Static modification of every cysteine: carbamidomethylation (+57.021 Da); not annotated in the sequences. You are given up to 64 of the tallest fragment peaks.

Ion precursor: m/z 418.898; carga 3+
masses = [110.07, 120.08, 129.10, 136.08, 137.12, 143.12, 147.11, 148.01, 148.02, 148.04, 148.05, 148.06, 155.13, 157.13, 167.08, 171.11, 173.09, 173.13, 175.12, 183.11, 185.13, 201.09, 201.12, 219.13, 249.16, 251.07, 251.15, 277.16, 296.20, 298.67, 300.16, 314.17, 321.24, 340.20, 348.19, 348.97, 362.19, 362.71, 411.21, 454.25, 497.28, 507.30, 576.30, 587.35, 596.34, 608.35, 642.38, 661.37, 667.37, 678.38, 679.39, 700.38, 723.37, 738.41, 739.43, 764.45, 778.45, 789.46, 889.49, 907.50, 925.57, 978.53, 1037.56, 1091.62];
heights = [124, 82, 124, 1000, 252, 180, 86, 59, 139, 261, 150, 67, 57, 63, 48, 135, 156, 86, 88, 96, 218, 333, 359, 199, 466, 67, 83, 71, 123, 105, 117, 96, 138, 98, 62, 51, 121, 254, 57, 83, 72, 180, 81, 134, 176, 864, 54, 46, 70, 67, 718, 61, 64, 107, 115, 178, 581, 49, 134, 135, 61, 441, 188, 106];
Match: YLAEVATGEK(+8)R(+10), probability 99%
Modified residues: a heavy SILAC label on K10 and a heavy SILAC label on R11; Formula: C42[13C]12H89N9[15N]6O18; Calculated monoisotopic mass: 1253.6735 Da; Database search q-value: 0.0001; Source protein: 14-3-3 protein gamma (YWHAG, P61981); Species: Homo sapiens; Neutral mass: 1253.672 Da; Residues the ladder does not order: G8-E9
Fragment annotation: 185.13 is y1; 321.24 is y2; 507.30 is y4; 608.35 is y5; 679.39 is y6; 340.20 is y6++; 778.45 is y7; 907.50 is y8; 454.25 is y8++; 978.53 is y9; 1091.62 is y10; 277.16 is b2; 348.19 is b3; 576.30 is b5; 661.37 is y6-H2O; 889.49 is y8-H2O; 249.16 is a2; 143.12 is int(VA-CO); 171.11 is int(VA); 173.09 is int(AT); 201.09 is int(AE); 300.16 is int(AEV); 314.17 is int(LAE); 136.08 is Imm-Y

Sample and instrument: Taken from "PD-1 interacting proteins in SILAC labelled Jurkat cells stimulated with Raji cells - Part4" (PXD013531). The sample under study is from Homo sapiens. Protease for the digest: trypsin. Data acquired on Orbitrap Fusion Lumos. The software merged each recognised isotope cluster into one peak at charge 1.